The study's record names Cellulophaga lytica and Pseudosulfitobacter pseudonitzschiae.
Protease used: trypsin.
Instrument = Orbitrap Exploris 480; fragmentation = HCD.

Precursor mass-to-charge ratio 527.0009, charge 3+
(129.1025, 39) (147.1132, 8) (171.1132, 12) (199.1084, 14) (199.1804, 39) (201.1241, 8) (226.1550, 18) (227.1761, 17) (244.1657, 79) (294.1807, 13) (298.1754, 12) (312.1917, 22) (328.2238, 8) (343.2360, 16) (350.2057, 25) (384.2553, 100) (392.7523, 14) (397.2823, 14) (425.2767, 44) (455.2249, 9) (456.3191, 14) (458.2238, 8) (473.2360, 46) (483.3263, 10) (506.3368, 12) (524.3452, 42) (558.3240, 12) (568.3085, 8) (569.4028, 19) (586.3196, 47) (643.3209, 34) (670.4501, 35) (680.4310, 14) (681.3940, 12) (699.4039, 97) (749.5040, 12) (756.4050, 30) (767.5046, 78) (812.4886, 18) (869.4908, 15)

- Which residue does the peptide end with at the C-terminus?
  K = lysine.

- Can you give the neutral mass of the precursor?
  The calculation (m/z − 1.00728) × 3 returns 1577.981 Da.

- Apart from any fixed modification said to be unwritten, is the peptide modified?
  None.

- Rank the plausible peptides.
    IIKQTDIPTLIVPK (confidence 99%)

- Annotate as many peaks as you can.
  129.1025 y1-H2O
147.1132 y1
171.1132 PT-CO internal
199.1084 PT internal
199.1804 a2
226.1550 y2-H2O
227.1761 b2
244.1657 y2
294.1807 IPT-H2O internal
312.1917 IPT internal
328.2238 TLI internal
343.2360 y3
350.2057 b6^2
384.2553 y7^2
425.2767 IPTL internal
456.3191 y4
458.2238 QTDI internal
473.2360 KQTD internal
483.3263 b4
524.3452 PTLIV internal
569.4028 y5
670.4501 y6
681.3940 b6-H2O
699.4039 b6
767.5046 y7
812.4886 b7
Likely co-fragmented peptide: SPIIGTFYR (2+, m/z 527.29): b3 298.1754, y5 643.3209, y6 756.4050, y7 869.4908